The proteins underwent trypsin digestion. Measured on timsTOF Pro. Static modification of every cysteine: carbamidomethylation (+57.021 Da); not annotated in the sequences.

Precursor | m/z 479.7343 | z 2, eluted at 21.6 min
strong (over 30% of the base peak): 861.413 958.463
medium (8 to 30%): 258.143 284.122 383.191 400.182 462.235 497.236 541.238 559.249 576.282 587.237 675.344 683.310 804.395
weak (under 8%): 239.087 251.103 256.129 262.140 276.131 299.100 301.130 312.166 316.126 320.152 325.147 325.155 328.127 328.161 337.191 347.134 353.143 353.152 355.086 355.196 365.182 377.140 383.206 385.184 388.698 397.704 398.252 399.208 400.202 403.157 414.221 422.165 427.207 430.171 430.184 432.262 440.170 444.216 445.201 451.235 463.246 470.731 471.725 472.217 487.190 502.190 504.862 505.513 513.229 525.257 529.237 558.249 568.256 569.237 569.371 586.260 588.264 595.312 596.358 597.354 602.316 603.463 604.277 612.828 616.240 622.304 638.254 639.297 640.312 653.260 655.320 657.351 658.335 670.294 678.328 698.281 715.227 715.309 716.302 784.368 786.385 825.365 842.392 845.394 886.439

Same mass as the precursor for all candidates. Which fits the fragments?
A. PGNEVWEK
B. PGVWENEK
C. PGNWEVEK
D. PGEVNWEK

Choice D (PGEVNWEK).

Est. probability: 0.99
Interpreted peaks: a3+ (256.129); y2-H2O+ (258.143); b3+ (284.122); a4+ (355.196); b4-H2O+ (365.182); b4+ (383.191); internal GEVN (400.182); internal NWE (430.171); y3-H2O+ (444.216); y3-NH3+ (445.201); y3+ (462.235); p-H2O++ (470.731); b5+ (497.236); y4-NH3+ (559.249); y4+ (576.282); a6+ (655.320); y5+ (675.344); b6+ (683.310); y6-H2O+ (786.385); y6+ (804.395); y7+ (861.413); p+ (958.463)